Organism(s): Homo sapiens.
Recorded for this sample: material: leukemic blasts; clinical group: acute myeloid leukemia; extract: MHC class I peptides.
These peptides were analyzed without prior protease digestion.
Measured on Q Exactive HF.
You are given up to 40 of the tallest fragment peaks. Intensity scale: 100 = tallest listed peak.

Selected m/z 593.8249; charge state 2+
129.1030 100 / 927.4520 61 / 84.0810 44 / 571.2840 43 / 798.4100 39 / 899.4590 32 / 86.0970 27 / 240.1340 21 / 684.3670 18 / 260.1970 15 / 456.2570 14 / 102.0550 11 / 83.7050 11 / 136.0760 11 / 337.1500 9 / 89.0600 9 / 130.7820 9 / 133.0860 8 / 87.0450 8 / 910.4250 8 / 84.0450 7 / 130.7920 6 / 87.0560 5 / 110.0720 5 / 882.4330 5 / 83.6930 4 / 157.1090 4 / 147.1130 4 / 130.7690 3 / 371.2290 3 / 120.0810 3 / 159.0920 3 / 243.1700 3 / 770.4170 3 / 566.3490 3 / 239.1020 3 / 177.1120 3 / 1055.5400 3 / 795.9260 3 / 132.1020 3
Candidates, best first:
1. RLADDLNEKI | 99%
Molecular formula: C50H87N15O18 | Precursor error: -0.1 ppm | Intensity explained: 59% | Bonds covered: 6 of 9 | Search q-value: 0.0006 | Order not shown by the fragments: R1-D4
Identified fragments: 927.4520 -> b8, 84.0810 -> imm. K-NH3, 571.2840 -> b5, 798.4100 -> b7, 899.4590 -> a8, 86.0970 -> imm. L/I, 684.3670 -> b6, 260.1970 -> y2, 456.2570 -> b4, 102.0550 -> imm. E, 910.4250 -> b8-NH3, 84.0450 -> imm. E-H2O, 87.0560 -> imm. N, 371.2290 -> y3-H2O, 243.1700 -> y2-NH3, 770.4170 -> a7, 1055.5400 -> b9, 132.1020 -> y1